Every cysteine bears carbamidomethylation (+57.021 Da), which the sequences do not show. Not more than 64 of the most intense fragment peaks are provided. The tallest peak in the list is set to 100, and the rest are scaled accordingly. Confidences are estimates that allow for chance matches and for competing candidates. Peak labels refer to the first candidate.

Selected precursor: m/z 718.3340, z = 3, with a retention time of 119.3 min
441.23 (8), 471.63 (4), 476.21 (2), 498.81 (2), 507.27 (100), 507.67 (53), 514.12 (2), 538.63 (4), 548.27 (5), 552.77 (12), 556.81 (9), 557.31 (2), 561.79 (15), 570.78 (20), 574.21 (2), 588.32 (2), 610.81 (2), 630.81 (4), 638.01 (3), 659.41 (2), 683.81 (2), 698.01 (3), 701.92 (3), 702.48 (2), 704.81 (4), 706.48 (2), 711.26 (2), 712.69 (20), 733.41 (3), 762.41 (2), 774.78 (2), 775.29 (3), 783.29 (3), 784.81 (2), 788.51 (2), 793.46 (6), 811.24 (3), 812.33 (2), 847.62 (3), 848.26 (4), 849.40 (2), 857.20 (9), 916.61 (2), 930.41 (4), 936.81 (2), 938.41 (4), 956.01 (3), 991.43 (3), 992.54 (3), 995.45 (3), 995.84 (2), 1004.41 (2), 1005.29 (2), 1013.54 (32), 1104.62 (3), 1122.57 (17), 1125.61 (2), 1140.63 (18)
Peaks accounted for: y(3) +YMK = 441.23; y(4) +F = 588.32; y(7) +EQA = 916.61; y(8) +P = 1013.54; y(8)^2 = 507.27; y(12)^2 = 733.41; y(16)^2 = 956.01; b(10) = 1140.63; b(10)^2 = 570.78; b(12)^2 +PE = 683.81; b(15)^2 +QAF = 857.20; b(16)^2 +Y = 938.41; b(10)-H2O = 1122.57; b(10)-H2O^2 = 561.79; precursor-H2O^3 = 712.69
Leading candidate: EICEGVHDSIPEQAFYMK
Confidence in the match: 0.99
Modified residues: only the fixed ones
Molecular formula: C94H141N23O31S2
Monoisotopic mass: 2151.9605 Da
Precursor mass error: +9.1 ppm
Share of listed intensity explained: 59%
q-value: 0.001
From protein: ATP synthase subunit beta (atpD, A0A5K7ZGR2)
Neutral mass: 2151.980 Da

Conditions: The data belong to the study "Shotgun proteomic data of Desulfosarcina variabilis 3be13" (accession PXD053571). Source organism: Desulfosarcina variabilis str. Montpellier. Sample details: strain: 3be13; material: cell pellet. The proteins underwent trypsin digestion. The measurements were made on Bruker Daltonics amaZon series. MS2 resolution: low (0.5 m/z tolerance).